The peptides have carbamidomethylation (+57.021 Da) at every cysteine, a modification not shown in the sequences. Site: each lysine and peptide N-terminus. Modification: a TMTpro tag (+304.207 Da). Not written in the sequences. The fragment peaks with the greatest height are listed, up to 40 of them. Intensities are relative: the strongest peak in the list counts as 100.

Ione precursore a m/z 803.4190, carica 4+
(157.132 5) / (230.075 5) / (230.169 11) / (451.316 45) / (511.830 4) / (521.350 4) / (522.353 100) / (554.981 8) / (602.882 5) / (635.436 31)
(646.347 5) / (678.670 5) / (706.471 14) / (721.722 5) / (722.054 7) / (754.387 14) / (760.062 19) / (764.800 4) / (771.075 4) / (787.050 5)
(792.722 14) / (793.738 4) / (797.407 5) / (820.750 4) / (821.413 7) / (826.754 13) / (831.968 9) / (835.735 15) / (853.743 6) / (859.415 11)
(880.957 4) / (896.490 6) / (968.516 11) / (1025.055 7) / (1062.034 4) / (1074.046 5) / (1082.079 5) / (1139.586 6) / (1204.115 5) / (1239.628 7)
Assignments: 230.08 = int(ND); 451.32 = y1; 511.83 = b3++; 522.35 = y2; 602.88 = b5-H3PO4++; 635.44 = y3; 678.67 = b12+++; 706.47 = y4; 754.39 = b14+++; 792.72 = b15+++; 831.97 = b9-H3PO4++; 835.74 = b16+++; 859.42 = b17+++; 880.96 = b9++; 896.49 = b10-H3PO4++; 968.52 = b12-H3PO4++; 1025.06 = b13-H3PO4++; 1074.05 = b13++; 1082.08 = b14-H3PO4++; 1139.59 = b15-H3PO4++; 1204.12 = b16-H3PO4++; 1239.63 = b17-H3PO4++
ID: RKELS[Phospho]QNTDESGLNDEAIAK
P(correct): 95%
Modified residues: phosphorylation on S5; Elemental formula: C114[13C]21H228N31[15N]6O49P; Theoretical neutral mass: 3209.6751 Da; Mass error: -8.8 ppm; Intensity explained: 73%; Bonds covered: 10 of 19; Protein: Replication factor C subunit 1 (RFC1, P35251); Protein's organism: Homo sapiens; Residues whose order the peaks leave open: R1-E3, L4-D9, E10-G12

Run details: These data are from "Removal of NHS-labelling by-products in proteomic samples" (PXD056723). Species listed for the study: Homo sapiens and Bos taurus. Sample conditions: strain: Expi293; material: cell line tryptic peptides; treatment: pooled quench conditions; extract: phosphopeptide enriched (Zr IMAC); pooled channels: Tris, hydroxylamine, methylamine quench. Proteolysis: trypsin. The peptide ions were fragmented by HCD; the mass spectrometer was Orbitrap Ascend.